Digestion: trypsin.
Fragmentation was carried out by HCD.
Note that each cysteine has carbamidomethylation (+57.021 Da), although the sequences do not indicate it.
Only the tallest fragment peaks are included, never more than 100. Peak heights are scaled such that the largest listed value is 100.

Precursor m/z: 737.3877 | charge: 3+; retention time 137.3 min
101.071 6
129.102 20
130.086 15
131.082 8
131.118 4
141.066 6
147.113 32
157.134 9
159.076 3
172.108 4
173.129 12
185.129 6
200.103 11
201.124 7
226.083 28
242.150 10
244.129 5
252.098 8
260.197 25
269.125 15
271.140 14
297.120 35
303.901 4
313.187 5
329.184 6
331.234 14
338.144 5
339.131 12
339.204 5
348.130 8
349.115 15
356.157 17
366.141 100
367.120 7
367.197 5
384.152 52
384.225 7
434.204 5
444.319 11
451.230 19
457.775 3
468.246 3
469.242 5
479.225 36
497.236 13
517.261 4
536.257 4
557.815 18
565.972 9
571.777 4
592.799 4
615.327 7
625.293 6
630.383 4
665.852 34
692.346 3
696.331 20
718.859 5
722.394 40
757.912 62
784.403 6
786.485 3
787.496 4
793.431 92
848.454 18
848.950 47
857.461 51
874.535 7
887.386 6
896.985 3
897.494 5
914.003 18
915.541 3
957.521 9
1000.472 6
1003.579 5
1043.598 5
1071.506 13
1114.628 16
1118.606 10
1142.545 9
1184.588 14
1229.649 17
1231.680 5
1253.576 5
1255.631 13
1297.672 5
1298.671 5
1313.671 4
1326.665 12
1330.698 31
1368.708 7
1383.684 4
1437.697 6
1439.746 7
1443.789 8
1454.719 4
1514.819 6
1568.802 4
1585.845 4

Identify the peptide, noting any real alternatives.
(pyro)-QNASLQAAITDAEQRGELALK (confidence 99%)

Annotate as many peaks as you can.
b4-H2O 366.141; y15²⁺ 793.431; y14²⁺ 757.912; b4 384.152; y16²⁺ 857.461; y16-NH3²⁺ 848.950; y13²⁺ 722.394; b5-H2O 479.225; b3 297.120; y12²⁺ 665.852; y1 147.113; y12 1330.698; b2 226.083; y2 260.197; b7 696.331; y1-H2O 129.102; y16-H2O²⁺ 848.454; y10²⁺ 557.815; y17²⁺ 914.003; y11 1229.649; a4 356.157; y10 1114.628; a3 269.125; y1-NH3 130.086; int. QAA 271.140; y3 331.234; b5 497.236; int. SL-CO 173.129; int. QA 200.103; y4 444.319; int. LQ 242.150; int. AI-CO 157.134; y18²⁺ 957.521; y13 1443.789; int. AS-CO 131.082; int. LQAA 384.225; y11²⁺ 615.327; int. SL 201.124; y14 1514.819; b6 625.293; int. SLQ 329.184; Imm-Q 101.071; int. AS-H2O 141.066; int. AI 185.129; int. LQA 313.187; a5 469.242; y15 1585.845; y12-NH3 1313.671; int. QA-CO 172.108; y6 630.383; y8²⁺ 457.775; int. AS 159.076; y7 786.485